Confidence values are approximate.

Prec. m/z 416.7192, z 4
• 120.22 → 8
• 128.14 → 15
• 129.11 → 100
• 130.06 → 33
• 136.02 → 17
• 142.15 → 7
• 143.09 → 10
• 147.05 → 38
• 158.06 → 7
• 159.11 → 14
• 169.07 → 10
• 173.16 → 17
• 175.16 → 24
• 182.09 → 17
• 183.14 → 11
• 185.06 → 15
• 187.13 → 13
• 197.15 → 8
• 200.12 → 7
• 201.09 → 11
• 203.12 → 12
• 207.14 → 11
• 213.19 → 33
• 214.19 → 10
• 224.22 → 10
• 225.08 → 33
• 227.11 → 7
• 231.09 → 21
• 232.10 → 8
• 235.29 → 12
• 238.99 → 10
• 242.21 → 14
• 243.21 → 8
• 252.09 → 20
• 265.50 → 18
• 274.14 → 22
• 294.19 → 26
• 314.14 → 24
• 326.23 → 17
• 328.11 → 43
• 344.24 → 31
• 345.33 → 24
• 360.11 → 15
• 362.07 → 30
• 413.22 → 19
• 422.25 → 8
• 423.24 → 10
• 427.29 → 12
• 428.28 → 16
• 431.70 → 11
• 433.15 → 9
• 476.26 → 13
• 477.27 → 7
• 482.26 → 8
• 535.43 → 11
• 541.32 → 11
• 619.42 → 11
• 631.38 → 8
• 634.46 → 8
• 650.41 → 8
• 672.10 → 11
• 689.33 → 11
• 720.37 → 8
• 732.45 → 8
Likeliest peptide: SHHNVGGLPDDLKFK [99%]
Formula: C74H114N22O22
Theoretical neutral mass: 1662.8478 Da
Error: -0.1 ppm
Explained intensity: 31%
Bonds covered: 10 of 14
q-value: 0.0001
Source protein: GMP synthase [glutamine-hydrolyzing] (guaA, A0QSV0)
Position in protein: 351-365
Species: Mycolicibacterium smegmatis
Measured neutral mass: 1662.848 Da
Labelled peaks:
• 120.22 → 8 <F immonium>
• 128.14 → 15 <n/a>
• 129.11 → 100 <y1-H2O>
• 130.06 → 33 <n/a>
• 136.02 → 17 <n/a>
• 142.15 → 7 <n/a>
• 143.09 → 10 <n/a>
• 147.05 → 38 <y1>
• 158.06 → 7 <n/a>
• 159.11 → 14 <n/a>
• 169.07 → 10 <n/a>
• 173.16 → 17 <n/a>
• 175.16 → 24 <n/a>
• 182.09 → 17 <n/a>
• 183.14 → 11 <n/a>
• 185.06 → 15 <n/a>
• 187.13 → 13 <n/a>
• 197.15 → 8 <a2>
• 200.12 → 7 <n/a>
• 201.09 → 11 <n/a>
• 203.12 → 12 <n/a>
• 207.14 → 11 <b2-H2O>
• 213.19 → 33 <n/a>
• 214.19 → 10 <n/a>
• 224.22 → 10 <n/a>
• 225.08 → 33 <b2>
• 227.11 → 7 <n/a>
• 231.09 → 21 <n/a>
• 232.10 → 8 <n/a>
• 235.29 → 12 <n/a>
• 238.99 → 10 <n/a>
• 242.21 → 14 <n/a>
• 243.21 → 8 <n/a>
• 252.09 → 20 <n/a>
• 265.50 → 18 <n/a>
• 274.14 → 22 <n/a>
• 294.19 → 26 <y2>
• 314.14 → 24 <n/a>
• 326.23 → 17 <n/a>
• 328.11 → 43 <n/a>
• 344.24 → 31 <n/a>
• 345.33 → 24 <n/a>
• 360.11 → 15 <n/a>
• 362.07 → 30 <b3>
• 413.22 → 19 <n/a>
• 422.25 → 8 <y3>
• 423.24 → 10 <n/a>
• 427.29 → 12 <n/a>
• 428.28 → 16 <n/a>
• 431.70 → 11 <y7(2+)>
• 433.15 → 9 <n/a>
• 476.26 → 13 <b4>
• 477.27 → 7 <n/a>
• 482.26 → 8 <n/a>
• 535.43 → 11 <y4>
• 541.32 → 11 <n/a>
• 619.42 → 11 <n/a>
• 631.38 → 8 <n/a>
• 634.46 → 8 <n/a>
• 650.41 → 8 <y5>
• 672.10 → 11 <n/a>
• 689.33 → 11 <b7>
• 720.37 → 8 <y13(2+)>
• 732.45 → 8 <n/a>

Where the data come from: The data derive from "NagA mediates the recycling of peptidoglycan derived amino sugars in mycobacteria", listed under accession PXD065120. Organism: Mycolicibacterium smegmatis. The sample: material: whole cells; medium: Middlebrook 7H9; time: mid-exponential phase (OD600 0.8); genotype: wild type. The digestion used trypsin. Source instrument: Orbitrap Fusion. The fragment scans are low resolution (about ±0.5 m/z).